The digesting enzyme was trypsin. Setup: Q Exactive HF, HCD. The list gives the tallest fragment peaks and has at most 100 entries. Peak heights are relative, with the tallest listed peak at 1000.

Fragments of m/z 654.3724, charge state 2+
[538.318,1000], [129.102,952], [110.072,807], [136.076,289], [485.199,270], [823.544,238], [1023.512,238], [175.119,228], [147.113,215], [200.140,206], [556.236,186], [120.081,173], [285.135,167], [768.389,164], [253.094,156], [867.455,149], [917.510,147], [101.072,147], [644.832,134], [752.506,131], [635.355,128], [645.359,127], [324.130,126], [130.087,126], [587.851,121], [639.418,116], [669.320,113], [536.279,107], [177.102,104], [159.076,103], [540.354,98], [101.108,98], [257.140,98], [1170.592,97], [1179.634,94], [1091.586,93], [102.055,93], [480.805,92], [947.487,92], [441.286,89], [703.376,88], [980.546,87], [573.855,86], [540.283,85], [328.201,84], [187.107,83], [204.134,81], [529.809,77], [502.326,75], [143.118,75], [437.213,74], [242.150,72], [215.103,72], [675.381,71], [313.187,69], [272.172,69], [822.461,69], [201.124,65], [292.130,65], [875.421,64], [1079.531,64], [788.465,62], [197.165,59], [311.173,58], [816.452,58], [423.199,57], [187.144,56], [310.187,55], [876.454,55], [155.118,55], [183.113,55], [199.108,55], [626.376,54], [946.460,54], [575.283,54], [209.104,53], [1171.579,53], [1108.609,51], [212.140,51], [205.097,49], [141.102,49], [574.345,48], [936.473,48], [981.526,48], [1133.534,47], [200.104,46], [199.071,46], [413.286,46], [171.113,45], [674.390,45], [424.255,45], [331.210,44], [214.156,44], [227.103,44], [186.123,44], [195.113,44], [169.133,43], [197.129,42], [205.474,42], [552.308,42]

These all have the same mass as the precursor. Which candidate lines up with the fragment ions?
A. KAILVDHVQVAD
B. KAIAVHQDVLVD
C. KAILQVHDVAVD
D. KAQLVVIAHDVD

Answer: D
b and y ions matched: 4 for A, 5 for B, 5 for C and 18 for D.

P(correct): 99%
Peak identities:
| m/z | ion |
|---|---|
| 101.072 | imm Q |
| 101.108 | a1 |
| 110.072 | imm H |
| 183.113 | b2-NH3 |
| 200.104 | internal AQ |
| 200.140 | b2 |
| 209.104 | internal AH |
| 214.156 | internal QL-CO |
| 215.103 | y2-H2O |
| 242.150 | internal QL |
| 253.094 | internal HD |
| 310.187 | b3-H2O |
| 311.173 | b3-NH3 |
| 313.187 | internal AQL |
| 324.130 | internal AHD |
| 328.201 | b3 |
| 413.286 | a4 |
| 423.199 | internal AHDV |
| 424.255 | b4-NH3 |
| 437.213 | internal IAHD |
| 441.286 | b4 |
| 480.805 | b9++ |
| 485.199 | y4 |
| 529.809 | b10-NH3++ |
| 538.318 | b10++ |
| 540.354 | b5 |
| 556.236 | y5 |
| 587.851 | b11++ |
| 639.418 | b6 |
| 645.359 | precursor-H2O++ |
| 669.320 | y6 |
| 752.506 | b7 |
| 768.389 | y7 |
| 823.544 | b8 |
| 867.455 | y8 |
| 980.546 | y9 |
| 1091.586 | y10-NH3 |
| 1108.609 | y10 |
| 1179.634 | y11 |